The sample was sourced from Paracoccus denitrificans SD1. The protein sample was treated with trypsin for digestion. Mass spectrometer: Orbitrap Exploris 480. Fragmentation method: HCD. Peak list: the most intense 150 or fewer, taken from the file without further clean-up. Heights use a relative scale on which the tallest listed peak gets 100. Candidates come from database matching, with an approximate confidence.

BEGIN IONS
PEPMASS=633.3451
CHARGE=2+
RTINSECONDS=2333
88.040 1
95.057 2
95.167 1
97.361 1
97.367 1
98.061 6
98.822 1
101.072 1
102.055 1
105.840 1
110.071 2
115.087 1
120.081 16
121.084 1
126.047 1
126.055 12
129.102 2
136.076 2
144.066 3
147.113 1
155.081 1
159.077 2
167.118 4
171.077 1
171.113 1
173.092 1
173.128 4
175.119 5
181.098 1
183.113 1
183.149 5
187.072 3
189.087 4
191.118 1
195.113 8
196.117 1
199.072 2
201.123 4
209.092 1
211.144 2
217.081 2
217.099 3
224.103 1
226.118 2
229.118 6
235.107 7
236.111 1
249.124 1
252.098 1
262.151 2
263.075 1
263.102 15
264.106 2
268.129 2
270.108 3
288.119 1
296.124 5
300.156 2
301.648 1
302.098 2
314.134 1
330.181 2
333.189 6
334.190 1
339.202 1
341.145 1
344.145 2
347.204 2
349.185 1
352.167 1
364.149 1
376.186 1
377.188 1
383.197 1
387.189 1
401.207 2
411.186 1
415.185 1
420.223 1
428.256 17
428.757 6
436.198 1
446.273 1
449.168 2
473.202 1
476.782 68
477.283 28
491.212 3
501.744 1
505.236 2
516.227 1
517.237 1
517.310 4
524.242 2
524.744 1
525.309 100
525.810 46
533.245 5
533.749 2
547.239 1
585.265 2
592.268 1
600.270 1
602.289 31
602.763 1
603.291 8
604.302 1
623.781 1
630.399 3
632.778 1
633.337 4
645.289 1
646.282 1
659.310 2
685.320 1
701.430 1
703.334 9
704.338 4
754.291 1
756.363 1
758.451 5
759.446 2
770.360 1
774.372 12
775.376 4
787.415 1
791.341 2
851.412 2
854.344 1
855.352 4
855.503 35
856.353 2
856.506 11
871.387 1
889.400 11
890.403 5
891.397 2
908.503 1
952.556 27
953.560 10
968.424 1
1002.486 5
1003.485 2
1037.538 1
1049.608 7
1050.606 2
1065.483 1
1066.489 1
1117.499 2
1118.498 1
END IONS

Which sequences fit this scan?
DTPPPGALAVATR, probability 99%

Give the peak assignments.
a1 = 88.040 | internal PG = 155.081 | internal PP-CO = 167.118 | internal AV = 171.113 | internal AT = 173.092 | y1 = 175.119 | a2 = 189.087 | internal PP = 195.113 | internal PP M+1 = 196.117 | b2-H2O = 199.072 | b2 = 217.081 | internal PGA = 226.118 | b3-H2O = 296.124 | b3 = 314.134 | y3-NH3 = 330.181 | internal PGAL = 339.202 | y3 = 347.204 | internal PPPG = 349.185 | b4 = 411.186 | internal PPPGA = 420.223 | y9++ = 428.256 | y9++ M+1 = 428.757 | y4 = 446.273 | y10++ = 476.782 | y10++ M+1 = 477.283 | y5 = 517.310 | y11++ = 525.309 | y11++ M+1 = 525.810 | y6 = 630.399 | y7 = 701.430 | y8 = 758.451 | y9 = 855.503 | y9 M+1 = 856.506 | y10 = 952.556 | y10 M+1 = 953.560 | y11 = 1049.608 | y11 M+1 = 1050.606
Apparently also in the isolation window: FDLDATPGDASR/2 at m/z 632.79, with y2 = 262.151 | b2 = 263.102 | y3 = 333.189 | b3 = 376.186 | b4 = 491.212 | y5 = 505.236 | y6 = 602.289 | y7 = 703.334 | y8 = 774.372 | y9 = 889.400 | y10 = 1002.486